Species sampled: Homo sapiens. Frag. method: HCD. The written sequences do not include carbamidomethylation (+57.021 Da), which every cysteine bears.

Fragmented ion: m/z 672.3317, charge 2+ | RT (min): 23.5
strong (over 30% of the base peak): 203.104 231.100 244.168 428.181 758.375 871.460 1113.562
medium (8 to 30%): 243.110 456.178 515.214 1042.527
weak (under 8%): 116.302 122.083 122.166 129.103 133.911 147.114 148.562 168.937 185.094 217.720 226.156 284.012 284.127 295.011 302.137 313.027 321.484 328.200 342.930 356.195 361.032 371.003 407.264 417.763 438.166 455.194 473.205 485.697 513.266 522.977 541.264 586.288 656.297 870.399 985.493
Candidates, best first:
  TEAGNISPSQDPK (high)
Modifications: none
Chemical formula: C55H90N16O23
Monoisotopic mass: 1342.6365 Da
Error: +9.2 ppm
Explained intensity: 78%
Bonds covered: 6 of 12
Measured neutral mass: 1342.649 Da
Order not shown by the fragments: T1-E2, G4-N5, S7-D11
Ions assigned: 758.375 -> y7; 231.100 -> b2; 1113.562 -> y11; 203.104 -> a2; 428.181 -> int(PSQD); 871.460 -> y8; 244.168 -> y2; 1042.527 -> y10; 456.178 -> b5-NH3; 243.110 -> int(AGN); 586.288 -> b6; 302.137 -> b3; 185.094 -> int(SP); 473.205 -> b5; 356.195 -> int(AGNI); 455.194 -> b5-H2O; 656.297 -> b7-NH3; 284.127 -> b3-H2O; 226.156 -> y2-H2O; 129.103 -> y1-H2O; 147.114 -> y1